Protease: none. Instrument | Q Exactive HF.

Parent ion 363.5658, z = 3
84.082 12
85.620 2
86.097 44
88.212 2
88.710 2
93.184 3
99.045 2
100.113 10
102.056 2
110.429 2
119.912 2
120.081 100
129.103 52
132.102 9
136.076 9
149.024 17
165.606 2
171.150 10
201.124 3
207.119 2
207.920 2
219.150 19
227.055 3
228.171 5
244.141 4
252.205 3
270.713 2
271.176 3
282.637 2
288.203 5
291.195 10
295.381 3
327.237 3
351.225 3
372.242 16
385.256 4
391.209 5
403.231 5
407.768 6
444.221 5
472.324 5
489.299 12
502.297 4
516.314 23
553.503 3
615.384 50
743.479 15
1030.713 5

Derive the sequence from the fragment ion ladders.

Taking the precursor at m/z 363.5658 with its charge of 3+, we get a neutral mass of 1087.676 Da.

y series from the C-terminal end, starting value H2O + H+ (19.018):
y1 132.102: +113.084 = L/I
y2 288.203: +156.101 = R
y3 403.231: +115.028 = D
y4 516.314: +113.083 = L/I
y5 615.384: +99.070 = V
y6 743.479: +128.095 = K
Subtracting the last y ion from MH+: 345.20 = a gap that this step does not resolve

So far the sequence reads {345.20}KVLDRL, with masses in place of the unread parts. Each L may be isoleucine.

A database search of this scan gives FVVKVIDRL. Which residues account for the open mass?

- FVV: calculated 345.205, observed 345.20
The peptide's calculated mass is 1087.675 Da.

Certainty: 0.99
Explained peaks: 120.081: immonium F | 615.384: y5 | 86.097: immonium L/I | 516.314: y4 | 219.150: a2 | 372.242: y6^2 | 743.479: y6 | 84.082: immonium K-NH3 | 132.102: y1 | 403.231: y3 | 228.171: int VK | 288.203: y2 | 327.237: int VVK | 271.176: y2-NH3